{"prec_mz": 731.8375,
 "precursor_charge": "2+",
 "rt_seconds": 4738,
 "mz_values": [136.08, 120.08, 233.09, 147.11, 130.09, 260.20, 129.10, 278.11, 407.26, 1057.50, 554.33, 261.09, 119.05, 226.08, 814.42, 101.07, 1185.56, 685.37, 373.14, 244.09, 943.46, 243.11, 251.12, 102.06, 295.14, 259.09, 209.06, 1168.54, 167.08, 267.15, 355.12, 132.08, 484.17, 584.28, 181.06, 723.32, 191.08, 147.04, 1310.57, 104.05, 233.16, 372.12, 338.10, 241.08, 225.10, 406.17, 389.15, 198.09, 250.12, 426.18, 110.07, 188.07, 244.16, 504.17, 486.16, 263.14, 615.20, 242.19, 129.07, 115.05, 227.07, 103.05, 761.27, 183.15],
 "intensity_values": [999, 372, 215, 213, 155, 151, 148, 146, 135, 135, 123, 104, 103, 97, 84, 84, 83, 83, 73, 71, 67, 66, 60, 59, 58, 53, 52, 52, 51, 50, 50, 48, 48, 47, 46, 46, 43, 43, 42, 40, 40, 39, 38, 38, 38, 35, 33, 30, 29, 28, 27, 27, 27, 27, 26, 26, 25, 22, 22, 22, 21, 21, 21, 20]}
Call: YNQNEEMFFLK (very high, 99%)
Mods: none
Calculated mass: 1461.6599 Da
Share of listed intensity explained: 77%
Backbone bonds with an ion: 9 of 10
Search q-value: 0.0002
Source protein: Bm7467, isoform a (Bm7467, A0A0K0JSJ6)
Residues: 302-312
Assignments: Q immonium at 101.07; E immonium at 102.06; M immonium at 104.05; F immonium at 120.08; y1-H2O at 129.10; y1-NH3 at 130.09; Y immonium at 136.08; y1 at 147.11; int NE-H2O at 226.08; int EE-H2O at 241.08; y2-H2O at 242.19; int NQ at 243.11; int NE at 244.09; a2 at 250.12; int EE at 259.09; y2 at 260.20; b2-NH3 at 261.09; int FF-CO at 267.15; b2 at 278.11; int FF at 295.14; int NEE-H2O at 355.12; int NEE at 373.14; b3-NH3 at 389.15; b3 at 406.17; y3 at 407.26; int MFF at 426.18; int NEEM at 504.17; y4 at 554.33; y9-H2O++ at 584.28; y5 at 685.37; precursor-NH3++ at 723.32; b6-NH3 at 761.27; y6 at 814.42; y7 at 943.46; y8 at 1057.50; y9-NH3 at 1168.54; y9 at 1185.56

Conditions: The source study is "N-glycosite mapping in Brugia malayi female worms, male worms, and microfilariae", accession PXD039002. The sample is from Brugia malayi. Sample conditions: material: microfilariae; time: microfilariae; treatment: PNGase F deglycosylation in 18O water; extract: total tryptic peptides (no enrichment). For digestion, trypsin was used. Instrument: Q Exactive, HCD.